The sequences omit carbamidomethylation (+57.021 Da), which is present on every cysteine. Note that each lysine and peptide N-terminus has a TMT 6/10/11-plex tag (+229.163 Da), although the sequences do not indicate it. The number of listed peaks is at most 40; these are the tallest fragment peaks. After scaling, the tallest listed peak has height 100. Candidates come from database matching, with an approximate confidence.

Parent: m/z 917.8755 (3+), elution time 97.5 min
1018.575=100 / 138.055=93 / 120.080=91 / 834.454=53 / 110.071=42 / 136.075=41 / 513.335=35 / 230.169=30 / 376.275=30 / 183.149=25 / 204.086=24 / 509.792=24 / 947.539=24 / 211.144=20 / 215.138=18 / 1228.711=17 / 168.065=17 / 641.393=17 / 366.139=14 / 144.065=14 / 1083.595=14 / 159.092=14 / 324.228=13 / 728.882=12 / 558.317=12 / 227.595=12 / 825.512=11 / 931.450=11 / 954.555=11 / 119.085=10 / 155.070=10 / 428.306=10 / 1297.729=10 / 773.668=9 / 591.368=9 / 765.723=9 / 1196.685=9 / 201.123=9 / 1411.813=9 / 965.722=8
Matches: {"VVYQDLAPLILTIEEAIQHK": "99%"}
Modified residues: only the fixed ones
Formula: C122[13C]8H213N27[15N]2O35
Precursor mass error: +2.1 ppm
Bonds covered: 14 of 19
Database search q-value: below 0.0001
Precursor neutral mass: 2750.605 Da
Interpreted peaks:
mz,ion
1018.575,b7
834.454,b5
110.071,imm H
136.075,imm Y
513.335,y2
230.169,tag ion
376.275,y1
183.149,PL-28 internal
947.539,b6
211.144,PL internal
215.138,LT internal
1228.711,b9
641.393,y3
1083.595,y7
324.228,PLI internal
825.512,y5
954.555,y6
428.306,b2
1297.729,y9
591.368,b3
1196.685,y8

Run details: Taxonomy: Mus musculus. Conditions of this sample: strain: C57BL/6N; sex: male and female mixed in TMT set. The digestion used trypsin. Note that the data were acquired on Orbitrap Exploris 240 with HCD fragmentation.